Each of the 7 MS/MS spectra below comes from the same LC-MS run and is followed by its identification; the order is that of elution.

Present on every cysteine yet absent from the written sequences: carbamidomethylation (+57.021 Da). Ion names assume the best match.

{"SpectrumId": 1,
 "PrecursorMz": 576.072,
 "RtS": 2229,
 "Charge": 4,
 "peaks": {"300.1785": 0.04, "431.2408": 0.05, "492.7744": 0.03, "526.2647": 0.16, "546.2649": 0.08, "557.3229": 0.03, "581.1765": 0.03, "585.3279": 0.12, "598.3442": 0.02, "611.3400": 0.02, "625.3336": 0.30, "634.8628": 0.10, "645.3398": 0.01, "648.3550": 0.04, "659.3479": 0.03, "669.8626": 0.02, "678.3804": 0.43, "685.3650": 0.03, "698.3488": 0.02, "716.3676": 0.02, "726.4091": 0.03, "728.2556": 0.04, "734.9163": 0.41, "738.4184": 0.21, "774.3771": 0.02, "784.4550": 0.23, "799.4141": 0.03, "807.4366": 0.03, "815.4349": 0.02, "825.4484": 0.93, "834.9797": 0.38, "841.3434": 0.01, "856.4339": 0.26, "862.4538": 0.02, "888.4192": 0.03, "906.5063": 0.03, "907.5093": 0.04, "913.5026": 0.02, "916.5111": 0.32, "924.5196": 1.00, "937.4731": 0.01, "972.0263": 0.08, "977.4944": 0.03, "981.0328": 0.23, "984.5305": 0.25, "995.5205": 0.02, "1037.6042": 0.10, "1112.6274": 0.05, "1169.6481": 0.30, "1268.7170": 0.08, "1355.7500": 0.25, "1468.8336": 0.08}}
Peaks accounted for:
- 685.3650: y5
- 799.4141: y6
- 856.4339: y7
- 984.5305: y8
- 492.7744: y8++
- 1112.6274: y9
- 1169.6481: y10
- 585.3279: y10++
- 1268.7170: y11
- 634.8628: y11++
- 1355.7500: y12
- 678.3804: y12++
- 1468.8336: y13
- 734.9163: y13++
- 784.4550: y14++
- 834.9797: y15++
- 916.5111: y16++
- 611.3400: y16+++
- 981.0328: y17++
- 669.8626: y12-NH3++
- 726.4091: y13-NH3++
- 907.5093: y16-H2O++
- 972.0263: y17-H2O++
- 716.3676: b7-H2O
- 815.4349: b8-H2O
Possible peptides:
  GLGLEYTVISVGKKGNSYFLR [secure]
Theoretical neutral mass: 2300.2529 Da | Bonds covered: 13 of 20
Likely interfering peptide: LLVSLVTSYR, 2+, precursor 575.85. Ions: y4 526.2647, y5 625.3336, y6 738.4184, y7 825.4484, y8 924.5196, y9 1037.6042

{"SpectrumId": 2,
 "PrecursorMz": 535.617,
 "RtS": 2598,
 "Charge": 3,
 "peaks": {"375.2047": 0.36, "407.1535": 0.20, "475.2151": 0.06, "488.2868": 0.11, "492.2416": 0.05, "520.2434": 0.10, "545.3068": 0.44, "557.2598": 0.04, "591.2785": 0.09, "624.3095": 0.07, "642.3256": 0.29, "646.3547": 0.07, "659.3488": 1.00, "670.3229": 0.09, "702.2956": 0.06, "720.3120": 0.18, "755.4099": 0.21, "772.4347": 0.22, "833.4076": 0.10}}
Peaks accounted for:
- 375.2047: y3
- 488.2868: y4
- 545.3068: y5
- 659.3488: y6
- 772.4347: y7
- 407.1535: b3
- 520.2434: b4
- 591.2785: b5
- 833.4076: b7
- 642.3256: y6-NH3
- 755.4099: y7-NH3
Possible peptides:
  YDQIAELLNGIAER [secure]
Theoretical neutral mass: 1603.8206 Da | Bonds covered: 8 of 13

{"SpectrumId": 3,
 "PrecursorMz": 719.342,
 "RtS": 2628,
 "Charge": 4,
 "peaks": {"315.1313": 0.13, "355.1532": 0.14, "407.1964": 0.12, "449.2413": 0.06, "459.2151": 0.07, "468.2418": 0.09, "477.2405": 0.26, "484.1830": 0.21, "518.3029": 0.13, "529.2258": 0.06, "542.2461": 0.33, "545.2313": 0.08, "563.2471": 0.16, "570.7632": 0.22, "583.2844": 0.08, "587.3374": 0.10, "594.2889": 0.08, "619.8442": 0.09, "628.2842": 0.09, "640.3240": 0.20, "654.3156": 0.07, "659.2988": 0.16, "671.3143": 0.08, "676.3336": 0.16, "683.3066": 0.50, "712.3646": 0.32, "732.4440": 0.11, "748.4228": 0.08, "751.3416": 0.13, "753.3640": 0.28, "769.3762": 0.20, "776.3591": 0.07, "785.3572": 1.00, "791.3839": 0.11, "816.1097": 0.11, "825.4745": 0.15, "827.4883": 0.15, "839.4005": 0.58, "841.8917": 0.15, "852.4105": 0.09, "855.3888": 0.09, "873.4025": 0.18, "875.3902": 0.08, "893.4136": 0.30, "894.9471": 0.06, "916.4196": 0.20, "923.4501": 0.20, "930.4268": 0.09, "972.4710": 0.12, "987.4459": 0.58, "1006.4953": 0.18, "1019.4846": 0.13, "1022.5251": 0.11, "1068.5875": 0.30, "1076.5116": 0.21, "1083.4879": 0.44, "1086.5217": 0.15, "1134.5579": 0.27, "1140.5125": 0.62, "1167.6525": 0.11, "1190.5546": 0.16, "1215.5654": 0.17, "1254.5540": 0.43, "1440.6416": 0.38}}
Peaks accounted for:
- 407.1964: y3
- 683.3066: y5
- 839.4005: y7
- 1083.4879: y9
- 542.2461: y9++
- 1140.5125: y10
- 570.7632: y10++
- 1254.5540: y11
- 1440.6416: y12
- 563.2471: b5
- 676.3336: b6
- 1019.4846: y9-CH4SO
- 1076.5116: y10-CH4SO
- 1190.5546: y11-CH4SO
- 545.2313: b5-H2O
- 659.2988: b6-NH3
- 875.3902: b8-NH3
- 315.1313: internal-NEA
Possible peptides:
  TFNEALDTTQTVIWNGPM(ox)GVFEMEK [probable]
Theoretical neutral mass: 2873.3252 Da | Bonds covered: 9 of 24 | Protein match: Phosphoglycerate kinase 1, chloroplastic (PGK1, Q9LD57)

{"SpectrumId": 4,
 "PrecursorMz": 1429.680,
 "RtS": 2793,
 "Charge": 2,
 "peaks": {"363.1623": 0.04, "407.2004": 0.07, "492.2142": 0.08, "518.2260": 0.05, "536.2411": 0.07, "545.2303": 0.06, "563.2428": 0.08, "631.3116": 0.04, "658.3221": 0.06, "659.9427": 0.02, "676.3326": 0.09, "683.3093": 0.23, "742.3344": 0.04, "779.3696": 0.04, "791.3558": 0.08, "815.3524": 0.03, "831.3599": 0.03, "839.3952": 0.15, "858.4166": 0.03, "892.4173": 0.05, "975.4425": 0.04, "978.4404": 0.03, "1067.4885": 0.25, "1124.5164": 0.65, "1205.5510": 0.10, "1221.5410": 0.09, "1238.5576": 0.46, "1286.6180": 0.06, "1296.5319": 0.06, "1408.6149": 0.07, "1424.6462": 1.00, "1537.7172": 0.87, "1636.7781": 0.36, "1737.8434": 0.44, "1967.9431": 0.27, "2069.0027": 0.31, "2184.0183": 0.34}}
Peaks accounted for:
- 407.2004: y3
- 536.2411: y4
- 683.3093: y5
- 839.3952: y7
- 1067.4885: y9
- 1124.5164: y10
- 1238.5576: y11
- 1424.6462: y12
- 1537.7172: y13
- 1636.7781: y14
- 1737.8434: y15
- 363.1623: b3
- 492.2142: b4
- 563.2428: b5
- 676.3326: b6
- 791.3558: b7
- 892.4173: b8
- 518.2260: y4-H2O
- 1221.5410: y11-NH3
- 545.2303: b5-H2O
- 658.3221: b6-H2O
- 975.4425: b9-H2O
- 1205.5510: b11-NH3
Possible peptides:
  TFNEALDTTQTVIWNGPMGVFEMEK [secure]
Theoretical neutral mass: 2857.3303 Da | Bonds covered: 17 of 24 | Protein match: Phosphoglycerate kinase 1, chloroplastic (PGK1, Q9LD57)

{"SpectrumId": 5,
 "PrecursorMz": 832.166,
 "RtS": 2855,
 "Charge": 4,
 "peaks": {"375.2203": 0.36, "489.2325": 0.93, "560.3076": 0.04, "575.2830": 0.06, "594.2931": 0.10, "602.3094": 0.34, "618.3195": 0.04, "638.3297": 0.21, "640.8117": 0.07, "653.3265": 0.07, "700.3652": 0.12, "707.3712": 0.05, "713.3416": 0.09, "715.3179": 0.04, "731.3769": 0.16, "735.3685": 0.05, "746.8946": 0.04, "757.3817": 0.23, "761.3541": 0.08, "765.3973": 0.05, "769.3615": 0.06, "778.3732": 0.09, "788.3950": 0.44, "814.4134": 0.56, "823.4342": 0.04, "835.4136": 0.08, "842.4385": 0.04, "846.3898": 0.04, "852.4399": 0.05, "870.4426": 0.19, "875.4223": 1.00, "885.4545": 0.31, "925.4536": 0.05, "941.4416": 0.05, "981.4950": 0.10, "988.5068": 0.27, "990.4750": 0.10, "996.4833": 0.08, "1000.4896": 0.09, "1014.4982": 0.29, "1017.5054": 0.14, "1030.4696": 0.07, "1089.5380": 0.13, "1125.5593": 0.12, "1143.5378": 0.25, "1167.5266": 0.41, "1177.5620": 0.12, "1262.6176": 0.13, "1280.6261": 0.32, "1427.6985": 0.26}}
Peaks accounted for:
- 700.3652: y6
- 757.3817: y7
- 814.4134: y8
- 885.4545: y9
- 1014.4982: y10
- 1143.5378: y11
- 731.3769: b6
- 1167.5266: b10
- 1280.6261: b11
- 640.8117: b11++
- 1427.6985: b12
- 778.3732: b13++
- 870.4426: b15++
- 996.4833: y10-H2O
- 1262.6176: b11-H2O
- 769.3615: b13-H2O++
- 575.2830: internal-PNISY
Possible peptides:
  DKYPNISYADLFQLASATAIEEAGGPDIPMK [probable]
Theoretical neutral mass: 3324.6224 Da | Bonds covered: 12 of 30
Likely interfering peptide: YFSPVYLFDEGSTISWIPCGR, 3+, precursor 832.07. Ions: b5 594.2931, y5 602.3094, y7 875.4223, y8 988.5068, b8 1017.5054

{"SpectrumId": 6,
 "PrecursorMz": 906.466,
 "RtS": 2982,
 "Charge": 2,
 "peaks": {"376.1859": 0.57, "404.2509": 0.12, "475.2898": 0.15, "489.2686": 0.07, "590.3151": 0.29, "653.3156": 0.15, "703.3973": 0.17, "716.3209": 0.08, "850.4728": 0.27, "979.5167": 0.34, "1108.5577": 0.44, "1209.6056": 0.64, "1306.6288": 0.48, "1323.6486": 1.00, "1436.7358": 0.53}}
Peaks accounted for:
- 404.2509: y4
- 475.2898: y5
- 590.3151: y6
- 703.3973: y7
- 850.4728: y8
- 979.5167: y9
- 1108.5577: y10
- 1209.6056: y11
- 1323.6486: y12
- 1436.7358: y13
- 376.1859: b3
- 489.2686: b4
- 1306.6288: y12-NH3
- 653.3156: y12-H2O++
Possible peptides:
  DLFLNTEEFIDAVASK [probable]
Theoretical neutral mass: 1810.8989 Da | Bonds covered: 10 of 15

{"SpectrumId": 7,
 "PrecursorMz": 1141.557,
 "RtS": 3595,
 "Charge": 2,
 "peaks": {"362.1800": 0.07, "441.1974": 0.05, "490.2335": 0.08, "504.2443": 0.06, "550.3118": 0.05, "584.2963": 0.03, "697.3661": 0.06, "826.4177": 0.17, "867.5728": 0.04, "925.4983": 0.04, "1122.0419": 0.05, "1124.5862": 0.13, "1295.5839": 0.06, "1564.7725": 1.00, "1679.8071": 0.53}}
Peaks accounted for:
- 697.3661: y6
- 826.4177: y7
- 1124.5862: y10
- 1564.7725: y14
- 1679.8071: y15
- 490.2335: b5
Possible peptides:
  DVFAGIDPDLDAQVEFGAFQK [probable]
Theoretical neutral mass: 2281.0903 Da | Bonds covered: 6 of 20 | Protein match: Photosystem II CP47 reaction center protein (psbB, P56777)

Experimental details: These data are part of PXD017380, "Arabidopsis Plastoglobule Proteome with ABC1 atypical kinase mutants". Material from Arabidopsis thaliana was analysed. Recorded for this sample: strain: Col-0; time: 2.5 weeks growth; medium: soil, 16 hour photoperiod. Proteolysis: trypsin. The instrument used was Q Exactive.